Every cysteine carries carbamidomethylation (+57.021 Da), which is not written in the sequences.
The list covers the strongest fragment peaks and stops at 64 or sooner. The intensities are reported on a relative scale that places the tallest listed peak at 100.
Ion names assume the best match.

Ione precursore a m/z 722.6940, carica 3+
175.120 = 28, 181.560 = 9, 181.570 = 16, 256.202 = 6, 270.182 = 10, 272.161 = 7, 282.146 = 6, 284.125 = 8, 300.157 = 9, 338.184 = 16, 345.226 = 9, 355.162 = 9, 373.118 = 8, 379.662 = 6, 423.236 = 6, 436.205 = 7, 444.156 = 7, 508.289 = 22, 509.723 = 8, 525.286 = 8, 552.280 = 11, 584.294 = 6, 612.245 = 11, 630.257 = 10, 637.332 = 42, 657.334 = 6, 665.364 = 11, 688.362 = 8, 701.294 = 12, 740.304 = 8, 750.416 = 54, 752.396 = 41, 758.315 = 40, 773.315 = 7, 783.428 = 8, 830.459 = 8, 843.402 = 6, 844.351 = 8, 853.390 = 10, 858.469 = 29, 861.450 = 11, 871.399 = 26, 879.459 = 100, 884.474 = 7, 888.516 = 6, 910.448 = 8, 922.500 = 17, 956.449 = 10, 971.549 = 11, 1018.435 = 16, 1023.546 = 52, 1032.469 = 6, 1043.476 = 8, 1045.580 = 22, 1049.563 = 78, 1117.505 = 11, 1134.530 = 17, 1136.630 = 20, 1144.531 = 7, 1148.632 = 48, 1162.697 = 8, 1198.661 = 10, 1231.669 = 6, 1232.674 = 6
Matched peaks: 175.120 -> y1 +R; 338.184 -> y2 +Y; 508.289 -> y3 +K(ac); 637.332 -> y4 +E; 750.416 -> y5 +I; 879.459 -> y6 +E; 1049.563 -> y7 +K(ac); 525.286 -> y7²⁺; 1148.632 -> y8 +V; 373.118 -> b3 +CPD; 444.156 -> b4 +A; 630.257 -> b6 +SV; 701.294 -> b7 +A; 758.315 -> b8 +G; 871.399 -> b9 +L; 1018.435 -> b10 +M(ox); 1117.505 -> b11 +V; 861.450 -> y6-H2O; 1231.669 -> y9-CH4SO; 612.245 -> b6-H2O; 740.304 -> b8-H2O; 853.390 -> b9-H2O; 843.402 -> a9; 270.182 -> int(VK(ac)); 272.161 -> int(K(ac)E-CO); 282.146 -> int(K(ac)E-H2O); 284.125 -> int(PDA); 300.157 -> int(K(ac)E); 1232.674 -> y9-CH4SO M+1
ID: CPDASVAGLM(ox)VK(ac)EIEK(ac)YR
Reliability: 0.90
Formula: C93H152N24O31S2
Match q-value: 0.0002
Protein match: Chorismate synthase ARO2 (ARO2, P28777)

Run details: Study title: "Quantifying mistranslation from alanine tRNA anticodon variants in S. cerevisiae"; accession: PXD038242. Sample species: Saccharomyces cerevisiae. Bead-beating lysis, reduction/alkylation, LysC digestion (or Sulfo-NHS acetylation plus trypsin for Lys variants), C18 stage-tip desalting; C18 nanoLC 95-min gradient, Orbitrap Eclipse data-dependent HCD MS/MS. Recorded for this sample: material: cells; medium: medium lacking leucine and uracil. Enzymatic digestion was performed using trypsin. Fragmentation was carried out by HCD, with Orbitrap Eclipse as the instrument.